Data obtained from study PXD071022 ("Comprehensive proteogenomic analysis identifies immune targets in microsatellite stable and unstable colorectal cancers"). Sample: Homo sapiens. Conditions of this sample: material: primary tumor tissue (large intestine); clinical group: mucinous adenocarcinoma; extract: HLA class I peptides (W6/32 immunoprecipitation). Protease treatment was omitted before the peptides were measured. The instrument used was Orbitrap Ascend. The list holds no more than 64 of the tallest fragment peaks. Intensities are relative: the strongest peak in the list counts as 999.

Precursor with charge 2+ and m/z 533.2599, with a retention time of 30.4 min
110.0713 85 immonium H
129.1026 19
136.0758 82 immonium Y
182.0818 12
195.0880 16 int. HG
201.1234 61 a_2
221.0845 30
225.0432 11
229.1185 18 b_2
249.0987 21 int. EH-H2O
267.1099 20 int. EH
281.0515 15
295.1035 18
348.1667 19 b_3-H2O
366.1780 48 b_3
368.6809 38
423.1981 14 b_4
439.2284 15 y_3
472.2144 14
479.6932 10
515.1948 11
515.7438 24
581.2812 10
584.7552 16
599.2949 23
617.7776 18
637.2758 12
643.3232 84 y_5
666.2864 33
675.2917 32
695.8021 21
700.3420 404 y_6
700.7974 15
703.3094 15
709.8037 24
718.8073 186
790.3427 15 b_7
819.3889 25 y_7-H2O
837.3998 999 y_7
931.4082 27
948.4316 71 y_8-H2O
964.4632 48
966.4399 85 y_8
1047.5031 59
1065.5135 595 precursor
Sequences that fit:
* VEHGGFYRT (high)
PTMs: none | Molecular formula: C48H68N14O14 | Error: +1.2 ppm | Bond coverage: 6 of 8 | Organism: Homo sapiens | Neutral mass: 1064.505 Da | Residues whose order the peaks leave open: G5-F6, R8-T9